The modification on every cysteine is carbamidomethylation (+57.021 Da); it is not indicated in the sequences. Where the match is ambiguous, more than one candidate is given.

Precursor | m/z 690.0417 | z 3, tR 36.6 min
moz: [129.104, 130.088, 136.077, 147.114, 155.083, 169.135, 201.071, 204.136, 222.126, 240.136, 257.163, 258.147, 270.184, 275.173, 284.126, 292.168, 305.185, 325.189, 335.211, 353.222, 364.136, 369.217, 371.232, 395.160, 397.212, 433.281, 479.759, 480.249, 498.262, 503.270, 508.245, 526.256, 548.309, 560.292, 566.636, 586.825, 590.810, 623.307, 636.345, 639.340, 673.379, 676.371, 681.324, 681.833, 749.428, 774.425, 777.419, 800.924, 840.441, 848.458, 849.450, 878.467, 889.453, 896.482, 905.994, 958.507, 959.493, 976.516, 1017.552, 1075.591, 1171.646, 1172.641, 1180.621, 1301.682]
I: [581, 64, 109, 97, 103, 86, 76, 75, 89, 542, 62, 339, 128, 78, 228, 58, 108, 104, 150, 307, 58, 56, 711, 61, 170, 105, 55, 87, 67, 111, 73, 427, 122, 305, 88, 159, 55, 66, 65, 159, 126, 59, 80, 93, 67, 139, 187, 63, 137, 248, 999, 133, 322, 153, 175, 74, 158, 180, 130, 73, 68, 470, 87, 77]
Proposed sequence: EKLPGELEPVQATQN(deam)KTGK (prob. 95%)
Formula: C89H150N24O32
Error: +8.9 ppm
Share of listed intensity explained: 74%
Bonds covered: 15 of 18
Protein's organism: Homo sapiens
Measured neutral mass: 2067.103 Da
Order not shown by the fragments: E1-K2, G5-L7
Labelled peaks:
849.450,y16²⁺
371.232,b3
129.104,y1-H2O
240.136,b2-H2O
1172.641,y11
526.256,internal PGELE
258.147,b2
353.222,b3-H2O
848.458,y8
284.126,internal PGE
777.419,y7
976.516,y9
905.994,y17²⁺
397.212,internal LPGE
586.825,y11²⁺
959.493,y9-NH3
896.482,b8
840.441,y16-H2O²⁺
878.467,b8-H2O
548.309,y5
305.185,y3
433.281,y4
325.189,internal PVQ
155.083,internal PG
147.114,y1
566.636,y16³⁺
480.249,y9-NH3²⁺
1301.682,y12
204.136,y2
958.507,y9-H2O
1075.591,y10
749.428,b7-H2O
623.307,internal PGELEP
636.345,b6-H2O
130.088,y1-NH3
800.924,y15²⁺
676.371,y6
479.759,y9-H2O²⁺

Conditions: Source organism: Homo sapiens. The peptides result from digestion with trypsin. Fragmented using HCD.